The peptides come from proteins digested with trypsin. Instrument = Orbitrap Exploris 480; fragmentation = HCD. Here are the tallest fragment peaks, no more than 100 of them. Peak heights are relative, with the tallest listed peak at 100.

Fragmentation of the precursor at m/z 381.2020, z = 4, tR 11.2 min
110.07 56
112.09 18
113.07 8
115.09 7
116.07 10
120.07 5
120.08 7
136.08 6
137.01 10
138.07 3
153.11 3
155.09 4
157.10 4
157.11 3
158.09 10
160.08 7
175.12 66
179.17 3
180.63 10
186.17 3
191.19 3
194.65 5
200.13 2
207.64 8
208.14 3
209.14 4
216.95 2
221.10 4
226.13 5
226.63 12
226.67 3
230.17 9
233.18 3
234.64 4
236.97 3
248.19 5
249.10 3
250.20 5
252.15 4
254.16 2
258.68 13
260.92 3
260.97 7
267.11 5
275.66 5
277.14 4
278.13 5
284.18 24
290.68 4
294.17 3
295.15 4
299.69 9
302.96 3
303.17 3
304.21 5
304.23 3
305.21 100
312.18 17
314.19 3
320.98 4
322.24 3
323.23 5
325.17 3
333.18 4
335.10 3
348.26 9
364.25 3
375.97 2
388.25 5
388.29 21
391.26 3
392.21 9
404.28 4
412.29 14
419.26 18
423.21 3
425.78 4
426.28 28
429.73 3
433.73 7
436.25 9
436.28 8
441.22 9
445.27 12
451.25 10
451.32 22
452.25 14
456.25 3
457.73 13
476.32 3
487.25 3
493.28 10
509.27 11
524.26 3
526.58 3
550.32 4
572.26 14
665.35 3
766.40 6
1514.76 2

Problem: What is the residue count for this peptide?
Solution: The peptide is 10 residues long.

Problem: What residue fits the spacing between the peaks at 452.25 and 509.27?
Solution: They sit 57.02 apart, and that matches glycine (G) (residue mass 57.02).

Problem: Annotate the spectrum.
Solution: 175.12 [y1 +R], 234.64 [y3++ +HR], 284.18 [y4++ +V], 392.21 [y6++ +TD], 457.73 [y7++ +M], 452.25 [b1 +(+304.21)-M(+15.99)], 509.27 [b2 +G], 157.11 [y1-H2O], 158.09 [y1-NH3], 314.19 [y2-NH3], 451.25 [y3-NH3], 226.13 [y3-NH3++], 550.32 [y4-NH3], 275.66 [y4-NH3++], 665.35 [y5-NH3], 333.18 [y5-NH3++], 766.40 [y6-NH3], 445.27 [b2-CH4SO], 110.07 [imm(H)], 112.09 [imm(R-NH3)], 305.21 [cleaved tag]

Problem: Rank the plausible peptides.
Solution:
1) (+304.21)-M(+15.99)GVMTDVHRR, 95%

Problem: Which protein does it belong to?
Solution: Non-structural maintenance of chromosomes element 1 homolog (NSMCE1, Q8WV22), residues 8 to 17.

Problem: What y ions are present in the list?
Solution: y1, y3, y4, y6 and y7.

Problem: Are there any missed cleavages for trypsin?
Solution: 1 in total, after R9.

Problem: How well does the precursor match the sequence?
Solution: m/z (calc) = 381.2042; error = -5.7 ppm.